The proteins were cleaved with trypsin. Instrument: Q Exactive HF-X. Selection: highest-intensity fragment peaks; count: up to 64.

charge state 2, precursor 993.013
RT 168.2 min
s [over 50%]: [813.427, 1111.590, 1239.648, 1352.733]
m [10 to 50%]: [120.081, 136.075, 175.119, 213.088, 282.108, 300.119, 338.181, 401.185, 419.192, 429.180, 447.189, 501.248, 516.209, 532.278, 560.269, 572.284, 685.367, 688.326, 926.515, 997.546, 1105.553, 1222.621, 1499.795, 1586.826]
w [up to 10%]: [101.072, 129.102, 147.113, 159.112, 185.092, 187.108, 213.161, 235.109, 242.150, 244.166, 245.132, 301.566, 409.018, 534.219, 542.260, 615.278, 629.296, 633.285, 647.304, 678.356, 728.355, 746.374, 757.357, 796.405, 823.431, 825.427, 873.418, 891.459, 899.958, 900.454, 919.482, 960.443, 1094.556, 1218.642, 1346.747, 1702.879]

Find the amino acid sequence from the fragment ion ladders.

The precursor's neutral mass is 1984.011 Da, given m/z 993.013 and charge 2+.

y series | from C-terminus | start H2O + H+ (19.018):
y1 175.119: +156.101 = R
y2 338.181: +163.062 = Y
y3 501.248: +163.067 = Y
y4 572.284: +71.036 = A
y5 685.367: +113.083 = L/I
y6 813.427: +128.060 = Q
y7 926.515: +113.088 = L/I
y8 997.546: +71.031 = A
y9 1111.590: +114.044 = N
y10 1239.648: +128.058 = Q
y11 1352.733: +113.085 = L/I
y12 1499.795: +147.062 = F
y13 1586.826: +87.031 = S
End of the y ladder to MH+: 398.19 = an open gap

b series, reading in from the N-terminus, initial value a proton (1.007):
b2 187.108: +186.101 = possibly S + V
b(n) 633.285: +446.177 = an open gap
b(n) 746.374: +113.089 = L/I

Joining the ladders at b 187.108 and y 1586.826: 212.09 = possibly D + P

So far the sequence reads [gap 186.101][gap 212.09]SFLQNALQLAYYR, with masses in place of the unread parts. Mass does not tell L from I, so L stands for either.

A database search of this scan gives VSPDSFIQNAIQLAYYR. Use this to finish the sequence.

186.101 = VS (calculated 186.100)
212.09 = PD (calculated 212.080)
Calculated mass 1984.005 Da; observed 1984.011 Da.

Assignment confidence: confident
Peak labels:
  101.072 immonium Q
  120.081 immonium F
  136.075 immonium Y
  159.112 a2
  175.119 y1
  185.092 int SP
  187.108 b2
  213.088 int PD
  235.109 int SF
  242.150 int IQ
  282.108 int SPD-H2O
  300.119 int SPD
  338.181 y2
  447.189 int PDSF
  501.248 y3
  560.269 int PDSFI
  572.284 y4
  615.278 b6-H2O
  633.285 b6
  685.367 y5
  688.326 int PDSFIQ
  728.355 b7-H2O
  746.374 b7
  796.405 y6-NH3
  813.427 y6
  899.958 y15++
  900.454 y15++ isotope
  926.515 y7
  997.546 y8
  1094.556 y9-NH3
  1111.590 y9
  1222.621 y10-NH3
  1239.648 y10
  1352.733 y11
  1499.795 y12
  1586.826 y13